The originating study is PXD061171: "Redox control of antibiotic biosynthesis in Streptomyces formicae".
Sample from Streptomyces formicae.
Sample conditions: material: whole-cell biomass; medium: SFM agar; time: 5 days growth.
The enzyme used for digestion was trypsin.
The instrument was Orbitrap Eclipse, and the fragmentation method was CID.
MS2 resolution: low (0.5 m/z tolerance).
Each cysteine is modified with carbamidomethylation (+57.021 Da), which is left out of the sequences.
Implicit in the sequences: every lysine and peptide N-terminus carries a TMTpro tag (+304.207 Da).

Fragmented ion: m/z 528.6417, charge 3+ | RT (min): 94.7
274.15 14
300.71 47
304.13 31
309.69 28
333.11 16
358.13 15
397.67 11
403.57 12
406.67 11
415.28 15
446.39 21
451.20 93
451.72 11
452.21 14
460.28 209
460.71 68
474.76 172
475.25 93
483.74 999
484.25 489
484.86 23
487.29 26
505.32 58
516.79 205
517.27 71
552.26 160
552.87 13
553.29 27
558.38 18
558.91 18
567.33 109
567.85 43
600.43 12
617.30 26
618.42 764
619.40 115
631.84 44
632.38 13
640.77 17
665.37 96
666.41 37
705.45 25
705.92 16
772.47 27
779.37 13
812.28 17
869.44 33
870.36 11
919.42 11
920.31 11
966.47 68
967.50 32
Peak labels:
304.13: y_2
451.20: y_3
552.26: y_4
665.37: y_5
869.44: y_7
966.47: y_8
483.74: y_8++
505.32: b_2
618.42: b_3
772.47: b_5
460.28: b_6++
516.79: b_7++
567.33: b_8++
705.45: b_10++
474.76: y_8-H2O++
487.29: b_2-H2O
631.84: b_9-H2O++
619.40: b_3 13C
666.41: y_5 13C
870.36: y_7 13C
967.50: y_8 13C
Plausible peptides: {"VTIPGFLTFER": 0.99}
Modified residues: only the fixed ones
Monoisotopic mass: 1582.9044 Da
Precursor error: -0.7 ppm
Bonds covered: 9 of 10
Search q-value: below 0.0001
Stretches of unproven order: V1-T2